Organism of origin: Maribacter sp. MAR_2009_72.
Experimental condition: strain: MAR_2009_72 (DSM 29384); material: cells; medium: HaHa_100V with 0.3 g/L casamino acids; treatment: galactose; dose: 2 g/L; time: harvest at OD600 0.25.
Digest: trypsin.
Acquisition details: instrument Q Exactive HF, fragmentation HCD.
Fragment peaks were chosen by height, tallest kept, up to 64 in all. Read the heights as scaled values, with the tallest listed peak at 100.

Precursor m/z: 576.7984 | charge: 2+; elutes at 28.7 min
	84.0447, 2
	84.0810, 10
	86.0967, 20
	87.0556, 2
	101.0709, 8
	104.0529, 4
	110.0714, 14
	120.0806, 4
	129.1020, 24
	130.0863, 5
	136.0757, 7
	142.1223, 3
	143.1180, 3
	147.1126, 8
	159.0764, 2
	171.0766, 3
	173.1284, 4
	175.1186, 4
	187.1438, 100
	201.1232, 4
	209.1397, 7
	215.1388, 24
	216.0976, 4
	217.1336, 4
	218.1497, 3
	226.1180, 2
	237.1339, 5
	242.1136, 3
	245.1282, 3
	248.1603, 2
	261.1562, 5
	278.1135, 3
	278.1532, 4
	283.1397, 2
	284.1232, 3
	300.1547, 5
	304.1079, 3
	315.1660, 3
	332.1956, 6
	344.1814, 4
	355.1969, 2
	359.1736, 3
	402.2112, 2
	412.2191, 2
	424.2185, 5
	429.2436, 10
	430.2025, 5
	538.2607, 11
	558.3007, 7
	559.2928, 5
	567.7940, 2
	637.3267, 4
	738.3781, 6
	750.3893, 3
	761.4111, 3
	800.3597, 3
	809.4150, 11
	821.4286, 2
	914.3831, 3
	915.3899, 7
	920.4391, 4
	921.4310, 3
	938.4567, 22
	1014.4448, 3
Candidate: TLEATVNYNK
Chance of being right: 0.50
Alternatives: TIEATVNYNK (0.50)
Mass alone cannot separate the I and L versions.
Annotated peaks for the leading candidate: immonium E-H2O 84.0447; immonium K-NH3 84.0810; immonium L/I 86.0967; immonium N 87.0556; y1-H2O 129.1020; y1-NH3 130.0863; immonium Y 136.0757; y1 147.1126; int(TV-CO) 173.1284; a2 187.1438; int(TV) 201.1232; b2 215.1388; y2 261.1562; int(NY) 278.1135; int(TVN) 315.1660; b3 344.1814; y3 424.2185; y4 538.2607; precursor-H2O++ 567.7940; y5 637.3267; y6 738.3781; y7 809.4150; y8-H2O 920.4391; y8-NH3 921.4310; y8 938.4567